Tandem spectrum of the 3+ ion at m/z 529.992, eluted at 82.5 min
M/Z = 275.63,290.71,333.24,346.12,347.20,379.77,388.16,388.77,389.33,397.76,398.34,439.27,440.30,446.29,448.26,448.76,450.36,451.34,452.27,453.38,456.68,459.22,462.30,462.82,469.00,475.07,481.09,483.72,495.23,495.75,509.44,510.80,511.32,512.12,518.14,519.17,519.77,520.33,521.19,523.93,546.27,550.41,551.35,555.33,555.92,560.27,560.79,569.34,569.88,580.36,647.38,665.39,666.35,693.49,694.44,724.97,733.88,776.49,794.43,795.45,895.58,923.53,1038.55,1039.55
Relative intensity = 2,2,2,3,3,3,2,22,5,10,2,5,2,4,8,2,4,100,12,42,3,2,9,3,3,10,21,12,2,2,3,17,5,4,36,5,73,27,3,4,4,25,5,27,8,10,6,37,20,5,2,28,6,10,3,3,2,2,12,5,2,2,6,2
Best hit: [TMTpro]-YVVQTLEK[TMTpro] [confident, 99%]
Chemical formula: C61[13C]14H124N12[15N]4O20; Calculated monoisotopic mass: 1586.9529 Da; Explained intensity: 33%; Cleavages seen: 4 of 7; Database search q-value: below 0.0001; From protein: 4-hydroxy-3-methylbut-2-enyl diphosphate reductase (ispH, A0A291QFA2); Location: 54-61; Measured neutral mass: 1586.954 Da
Explained peaks: 451.34 y1 | 569.34 b7²⁺ | 388.77 b4-H2O²⁺ or y4-H2O²⁺ | 794.43 b4 or y4 | 452.27 y1 iso1 | 560.27 b7-H2O²⁺ | 693.49 y3 | 397.76 y4²⁺ or b4²⁺ | 448.26 b5²⁺ | 511.32 y6²⁺ | 580.36 y2 | 694.44 y3 iso1 | 895.58 b5

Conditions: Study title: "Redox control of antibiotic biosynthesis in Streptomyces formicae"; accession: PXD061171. In terms of species, the sample is from Streptomyces formicae. Sample details: material: whole-cell biomass; medium: SFM agar; time: 5 days growth. Proteins were subjected to digestion with trypsin. Mass spectrometer Orbitrap Eclipse, fragmentation CID. Fragments were measured at unit resolution, so match them within 0.5 m/z.